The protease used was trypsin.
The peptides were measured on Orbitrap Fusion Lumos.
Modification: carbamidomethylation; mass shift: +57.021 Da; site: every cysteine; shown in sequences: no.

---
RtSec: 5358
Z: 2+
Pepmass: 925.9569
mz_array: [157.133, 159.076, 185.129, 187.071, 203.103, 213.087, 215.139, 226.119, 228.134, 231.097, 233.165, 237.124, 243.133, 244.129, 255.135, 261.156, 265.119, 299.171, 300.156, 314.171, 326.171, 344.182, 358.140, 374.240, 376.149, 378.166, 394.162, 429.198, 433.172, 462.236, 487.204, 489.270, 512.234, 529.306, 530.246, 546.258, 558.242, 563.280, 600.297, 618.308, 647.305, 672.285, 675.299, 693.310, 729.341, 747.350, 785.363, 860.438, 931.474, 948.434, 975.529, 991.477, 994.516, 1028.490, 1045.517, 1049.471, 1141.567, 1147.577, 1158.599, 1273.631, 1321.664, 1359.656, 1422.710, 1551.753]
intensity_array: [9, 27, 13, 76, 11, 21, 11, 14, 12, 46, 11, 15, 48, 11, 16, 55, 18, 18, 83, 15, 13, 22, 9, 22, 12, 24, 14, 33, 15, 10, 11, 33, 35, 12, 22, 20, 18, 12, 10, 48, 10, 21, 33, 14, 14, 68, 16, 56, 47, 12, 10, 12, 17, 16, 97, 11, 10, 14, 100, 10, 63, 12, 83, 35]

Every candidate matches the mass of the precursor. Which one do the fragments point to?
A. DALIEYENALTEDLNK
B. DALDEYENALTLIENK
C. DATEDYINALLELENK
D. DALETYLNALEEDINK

Best fit: D
In terms of matched b and y ions, the counts are 8 for A, 4 for B, 2 for C and 18 for D.

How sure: very high, 99%
Assignments:
int. AL-CO 157.13
a2 159.08
int. AL 185.13
b2 187.07
int. ET-CO 203.10
int. ET-H2O 213.09
int. LE-CO 215.14
int. LN 228.13
int. ET 231.10
int. TY-CO 237.12
int. LE 243.13
y2-NH3 244.13
y2 261.16
int. TY 265.12
int. LNA 299.17
b3 300.16
int. ALE 314.17
int. LET-H2O 326.17
int. LET 344.18
y3 374.24
int. ETY-H2O 376.15
int. ETY 394.16
b4 429.20
int. YLNA 462.24
int. LEED 487.20
y4 489.27
b5-H2O 512.23
b5 530.25
y5-H2O 600.30
y5 618.31
b6-H2O 675.30
b6 693.31
y6-H2O 729.34
y6 747.35
y7 860.44
y8 931.47
b9 991.48
y9-NH3 1028.49
y9 1045.52
y10-NH3 1141.57
y10 1158.60
y11 1321.66
y12 1422.71
y13 1551.75